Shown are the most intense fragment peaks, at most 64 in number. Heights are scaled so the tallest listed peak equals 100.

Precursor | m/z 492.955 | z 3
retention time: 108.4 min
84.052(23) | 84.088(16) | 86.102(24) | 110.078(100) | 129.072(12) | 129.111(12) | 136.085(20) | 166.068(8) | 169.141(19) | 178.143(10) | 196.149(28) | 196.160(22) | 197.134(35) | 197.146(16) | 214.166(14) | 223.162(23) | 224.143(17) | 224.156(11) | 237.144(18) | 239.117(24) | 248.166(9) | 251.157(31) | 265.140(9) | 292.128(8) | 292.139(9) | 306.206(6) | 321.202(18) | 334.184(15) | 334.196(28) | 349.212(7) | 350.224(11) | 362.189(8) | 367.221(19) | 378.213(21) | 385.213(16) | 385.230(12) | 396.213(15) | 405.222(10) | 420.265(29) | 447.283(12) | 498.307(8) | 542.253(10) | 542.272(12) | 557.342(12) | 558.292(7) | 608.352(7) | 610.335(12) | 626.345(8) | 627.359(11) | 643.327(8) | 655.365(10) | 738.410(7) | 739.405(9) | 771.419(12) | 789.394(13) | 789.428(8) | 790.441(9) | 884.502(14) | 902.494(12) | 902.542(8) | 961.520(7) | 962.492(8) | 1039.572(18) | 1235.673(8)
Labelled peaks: 224.143 [b2-H2O]; 385.213 [y3]; 420.265 [b4-H2O]; 498.307 [y4]; 558.292 [b5-NH3]; 608.352 [y5-H2O]; 771.419 [y6-H2O]; 789.428 [y6]; 884.502 [y7-H2O]; 902.494 [y7]; 961.520 [b8-H2O]; 962.492 [b8-NH3]; 1039.572 [y8]; 1235.673 [y10]
Sequences that fit:
1. QLPVHLYQIHTK, 98%
Monoisotopic mass: 1475.8249 Da
Intensity explained: 17%
Bond coverage: 6 of 11
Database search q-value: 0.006
From protein: Proline--tRNA ligase (proS, P56124)

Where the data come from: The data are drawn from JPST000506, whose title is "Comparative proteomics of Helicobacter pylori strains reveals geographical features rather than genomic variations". Conditions of this sample: organism: Helicobacter pylori. The proteins underwent trypsin digestion.